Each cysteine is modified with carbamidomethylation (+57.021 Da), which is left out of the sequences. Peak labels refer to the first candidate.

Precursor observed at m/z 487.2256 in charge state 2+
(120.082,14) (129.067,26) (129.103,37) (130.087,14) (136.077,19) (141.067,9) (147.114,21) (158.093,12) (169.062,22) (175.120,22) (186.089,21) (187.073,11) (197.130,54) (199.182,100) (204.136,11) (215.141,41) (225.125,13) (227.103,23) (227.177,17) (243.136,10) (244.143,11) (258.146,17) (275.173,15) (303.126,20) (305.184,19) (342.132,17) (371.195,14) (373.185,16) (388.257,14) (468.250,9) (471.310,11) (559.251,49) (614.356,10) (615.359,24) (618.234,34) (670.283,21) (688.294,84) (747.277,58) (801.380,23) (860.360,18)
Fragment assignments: y1 +K at 147.11, y2 +G at 204.14, y3 +T at 305.18, y4 +Y at 468.25, b2 +LT at 215.14, y1-H2O at 129.10, y1-NH3 at 130.09, b2-H2O at 197.13, immonium Y at 136.08
Proposed sequence: LTCMYTGK
Probability: 0.99
Elemental formula: C41H68N10O13S2
Theoretical neutral mass: 972.4409 Da
Source protein: Huntingtin (HTT, P42858)
Position in protein: 2923-2930
Organism: Homo sapiens
Termini: one end was not made by the enzyme

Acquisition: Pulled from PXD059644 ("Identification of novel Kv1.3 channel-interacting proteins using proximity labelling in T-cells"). Derived from Homo sapiens. The sample: strain: Jurkat clone E6-1; material: cells; medium: RPMI-1640 with 10% FBS. Digestion was done with trypsin. Analysis was carried out on Q Exactive. Fragment m/z values are singly charged equivalents where a charge could be assigned, and as recorded otherwise.